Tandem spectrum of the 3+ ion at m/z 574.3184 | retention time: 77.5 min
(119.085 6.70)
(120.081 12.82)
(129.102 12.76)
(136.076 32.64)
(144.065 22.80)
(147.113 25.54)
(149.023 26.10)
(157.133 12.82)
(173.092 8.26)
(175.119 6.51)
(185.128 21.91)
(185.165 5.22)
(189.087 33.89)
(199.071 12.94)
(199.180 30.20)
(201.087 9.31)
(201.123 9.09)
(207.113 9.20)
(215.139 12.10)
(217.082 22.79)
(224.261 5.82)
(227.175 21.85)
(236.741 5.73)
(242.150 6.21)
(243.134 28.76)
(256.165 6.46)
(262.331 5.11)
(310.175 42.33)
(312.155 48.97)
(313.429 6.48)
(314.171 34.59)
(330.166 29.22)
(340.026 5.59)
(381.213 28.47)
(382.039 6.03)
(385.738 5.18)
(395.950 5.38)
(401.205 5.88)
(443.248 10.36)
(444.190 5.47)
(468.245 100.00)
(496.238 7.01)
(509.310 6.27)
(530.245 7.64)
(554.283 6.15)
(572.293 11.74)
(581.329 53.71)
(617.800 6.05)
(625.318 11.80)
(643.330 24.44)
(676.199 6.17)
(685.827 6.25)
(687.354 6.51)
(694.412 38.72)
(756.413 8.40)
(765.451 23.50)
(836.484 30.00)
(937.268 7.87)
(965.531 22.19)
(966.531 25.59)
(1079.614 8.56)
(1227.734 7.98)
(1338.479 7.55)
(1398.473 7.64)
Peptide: DTLIEAIEAALISAYK - 99%
PTMs: none
Calculated monoisotopic mass: 1719.9295 Da
Error: +2.3 ppm
Explained intensity: 78%
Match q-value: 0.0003
Protein match: Transcription termination/antitermination protein NusA (nusA, A3DE47)
Location: 21-36
Species: Acetivibrio thermocellus
Order not shown by the fragments: D1-T2
Assigned peaks: 147.113 -> y1 +K; 310.175 -> y2 +Y; 381.213 -> y3 +A; 468.245 -> y4 +S; 581.329 -> y5 +I; 694.412 -> y6 +L; 765.451 -> y7 +A; 836.484 -> y8 +A; 965.531 -> y9 +E; 217.082 -> b2 +DT; 330.166 -> b3 +L; 443.248 -> b4 +I; 572.293 -> b5 +E; 643.330 -> b6 +A; 756.413 -> b7 +I; 129.102 -> y1-H2O; 199.071 -> b2-H2O; 312.155 -> b3-H2O; 554.283 -> b5-H2O; 625.318 -> b6-H2O; 189.087 -> a2; 157.133 -> AI-CO internal; 173.092 -> EA-CO internal; 185.128 -> AI internal; 199.180 -> LI-CO internal; 201.087 -> EA internal; 201.123 -> IS internal; 215.139 -> TL internal; 227.175 -> LI internal; 243.134 -> IE internal; 256.165 -> AAL internal; 314.171 -> IEA internal; 136.076 -> imm. Y; 966.531 -> y9 isotope

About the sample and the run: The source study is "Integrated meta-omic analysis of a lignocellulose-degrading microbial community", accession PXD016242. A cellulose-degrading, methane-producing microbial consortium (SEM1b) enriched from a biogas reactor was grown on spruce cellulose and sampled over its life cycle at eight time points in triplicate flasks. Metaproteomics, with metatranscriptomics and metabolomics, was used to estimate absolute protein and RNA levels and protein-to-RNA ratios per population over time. Protease used: trypsin. The instrument in this experiment was Q Exactive; ions were fragmented by HCD.